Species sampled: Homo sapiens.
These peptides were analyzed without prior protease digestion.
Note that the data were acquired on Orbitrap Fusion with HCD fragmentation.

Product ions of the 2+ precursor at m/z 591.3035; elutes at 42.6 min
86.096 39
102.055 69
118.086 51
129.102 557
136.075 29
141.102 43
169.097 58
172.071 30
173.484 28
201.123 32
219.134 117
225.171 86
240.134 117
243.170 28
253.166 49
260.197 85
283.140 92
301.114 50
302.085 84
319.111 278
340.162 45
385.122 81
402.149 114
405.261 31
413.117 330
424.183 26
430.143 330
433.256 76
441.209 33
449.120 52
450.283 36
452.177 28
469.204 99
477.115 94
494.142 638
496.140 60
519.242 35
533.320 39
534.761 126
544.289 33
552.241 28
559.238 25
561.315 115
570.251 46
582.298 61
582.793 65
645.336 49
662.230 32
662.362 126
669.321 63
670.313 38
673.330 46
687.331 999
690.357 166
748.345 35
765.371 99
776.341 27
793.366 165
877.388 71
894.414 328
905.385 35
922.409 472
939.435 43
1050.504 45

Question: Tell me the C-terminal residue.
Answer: Leucine or isoleucine, i.e. L/I.

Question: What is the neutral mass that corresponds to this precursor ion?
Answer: Subtract 1.00728 from the m/z and multiply the result by 2: 1180.592 Da.

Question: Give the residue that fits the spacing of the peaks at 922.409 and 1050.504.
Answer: Observed difference: 128.095. Matching residue: lysine (K). Residue mass: 128.095.

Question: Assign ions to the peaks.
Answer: 260.197 (y2 +KL) | 433.256 (b3 +RLY) | 561.315 (b4 +Q) | 690.357 (b5 +E) | 793.366 (b6 +C) | 922.409 (b7 +E) | 1050.504 (b8 +K) | 243.170 (y2-NH3) | 253.166 (b2-NH3) | 544.289 (b4-NH3) | 673.330 (b5-NH3) | 776.341 (b6-NH3) | 905.385 (b7-NH3) | 405.261 (a3) | 533.320 (a4) | 662.362 (a5) | 765.371 (a6) | 894.414 (a7) | 582.298 (parent-H2O 2+) | 582.793 (parent-NH3 2+) | 86.096 (imm L/I) | 102.055 (imm E) | 136.075 (imm Y)

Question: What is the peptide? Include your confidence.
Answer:
* RLYQECEKL, probability 0.99

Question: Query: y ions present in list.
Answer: y2.